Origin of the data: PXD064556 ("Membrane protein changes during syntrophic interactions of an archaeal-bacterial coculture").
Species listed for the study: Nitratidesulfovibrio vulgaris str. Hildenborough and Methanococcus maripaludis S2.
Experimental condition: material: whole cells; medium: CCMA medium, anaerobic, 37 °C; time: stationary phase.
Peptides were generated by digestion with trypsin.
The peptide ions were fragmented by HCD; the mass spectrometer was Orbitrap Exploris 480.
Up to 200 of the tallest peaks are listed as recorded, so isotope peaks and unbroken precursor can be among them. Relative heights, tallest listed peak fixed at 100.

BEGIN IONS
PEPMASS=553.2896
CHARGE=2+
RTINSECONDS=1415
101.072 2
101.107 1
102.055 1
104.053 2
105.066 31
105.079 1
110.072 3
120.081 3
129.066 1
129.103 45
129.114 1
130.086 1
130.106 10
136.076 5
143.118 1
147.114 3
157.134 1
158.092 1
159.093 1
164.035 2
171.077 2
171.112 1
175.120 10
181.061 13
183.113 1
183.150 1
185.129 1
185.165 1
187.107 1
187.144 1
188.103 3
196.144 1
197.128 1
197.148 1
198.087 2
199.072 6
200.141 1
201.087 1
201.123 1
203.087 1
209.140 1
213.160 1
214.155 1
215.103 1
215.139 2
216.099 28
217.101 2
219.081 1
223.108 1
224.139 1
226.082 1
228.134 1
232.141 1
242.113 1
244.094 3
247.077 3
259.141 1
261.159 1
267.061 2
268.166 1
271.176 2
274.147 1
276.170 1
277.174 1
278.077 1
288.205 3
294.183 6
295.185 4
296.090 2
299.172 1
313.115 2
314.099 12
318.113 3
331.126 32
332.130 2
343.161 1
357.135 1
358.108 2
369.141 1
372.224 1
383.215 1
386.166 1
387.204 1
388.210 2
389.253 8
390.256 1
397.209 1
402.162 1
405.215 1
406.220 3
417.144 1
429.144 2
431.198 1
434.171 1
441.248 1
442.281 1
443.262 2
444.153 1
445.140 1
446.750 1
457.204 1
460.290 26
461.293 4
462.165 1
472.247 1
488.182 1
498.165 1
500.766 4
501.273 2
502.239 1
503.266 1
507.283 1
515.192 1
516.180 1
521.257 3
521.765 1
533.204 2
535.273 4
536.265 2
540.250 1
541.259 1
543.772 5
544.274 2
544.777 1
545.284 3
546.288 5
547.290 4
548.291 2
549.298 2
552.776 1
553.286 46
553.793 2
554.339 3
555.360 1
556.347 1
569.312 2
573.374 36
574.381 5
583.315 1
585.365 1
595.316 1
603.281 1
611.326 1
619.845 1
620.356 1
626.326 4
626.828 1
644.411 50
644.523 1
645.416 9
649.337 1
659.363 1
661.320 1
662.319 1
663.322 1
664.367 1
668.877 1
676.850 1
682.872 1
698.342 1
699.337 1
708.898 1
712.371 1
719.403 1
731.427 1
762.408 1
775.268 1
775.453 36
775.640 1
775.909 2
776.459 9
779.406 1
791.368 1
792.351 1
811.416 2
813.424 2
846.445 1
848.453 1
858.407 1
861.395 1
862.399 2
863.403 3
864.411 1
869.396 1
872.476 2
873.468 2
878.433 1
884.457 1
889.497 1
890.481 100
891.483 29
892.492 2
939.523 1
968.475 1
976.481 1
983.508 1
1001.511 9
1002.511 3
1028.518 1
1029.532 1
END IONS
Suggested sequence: SQDMALATLR, probability 99%
Calculated monoisotopic mass: 1104.5597 Da | Bonds covered: 8 of 9 | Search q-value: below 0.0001 | Protein match: Spermatogenesis-associated protein 20-like TRX domain-containing protein (DVU_0725, Q72E54) | Protein positions: 241-250 | Taxon: Nitratidesulfovibrio vulgaris
Peaks accounted for: 175.120 [y1 +R], 288.205 [y2 +L], 389.253 [y3 +T], 460.290 [y4 +A], 573.374 [y5 +L], 644.411 [y6 +A], 775.453 [y7 +M], 890.481 [y8 +D], 216.099 [b2 +SQ], 331.126 [b3 +D], 462.165 [b4 +M], 533.204 [b5 +A], 158.092 [y1-NH3], 271.176 [y2-NH3], 372.224 [y3-NH3], 442.281 [y4-H2O], 443.262 [y4-NH3], 555.360 [y5-H2O], 556.347 [y5-NH3], 872.476 [y8-H2O], 1001.511 [y9-NH3], 500.766 [y9-H2O++], 198.087 [b2-H2O], 199.072 [b2-NH3], 313.115 [b3-H2O], 314.099 [b3-NH3], 444.153 [b4-H2O], 445.140 [b4-NH3], 515.192 [b5-H2O], 516.180 [b5-NH3], 188.103 [a2], 434.171 [a4], 553.286 [precursor++], 157.134 [int(AL-CO)], 185.129 [int(AL)], 187.144 [int(TL-CO)], 197.128 [int(TL-H2O)], 203.087 [int(MA)], 215.139 [int(TL)], 219.081 [int(DM-CO)], 244.094 [int(QD)], 247.077 [int(DM)], 318.113 [int(DMA)], 431.198 [int(DMAL)], 101.072 [imm(Q)], 104.053 [imm(M)], 129.114 [imm(R)], 217.101 [b2 13C], 332.130 [b3 13C], 390.256 [y3 13C], 461.293 [y4 13C], 501.273 [y9-H2O++ 13C], 553.793 [precursor++ 13C], 574.381 [y5 13C], 645.416 [y6 13C], 776.459 [y7 13C], 891.483 [y8 13C], 892.492 [y8 13C2], 1002.511 [y9-NH3 13C]
Looks chimeric with: QGLQVSYATTLDHAR, 3+, precursor 553.96. Ions: 299.172 [b3], 383.215 [y3], 611.326 [y5], 813.424 [y7], 884.457 [y8]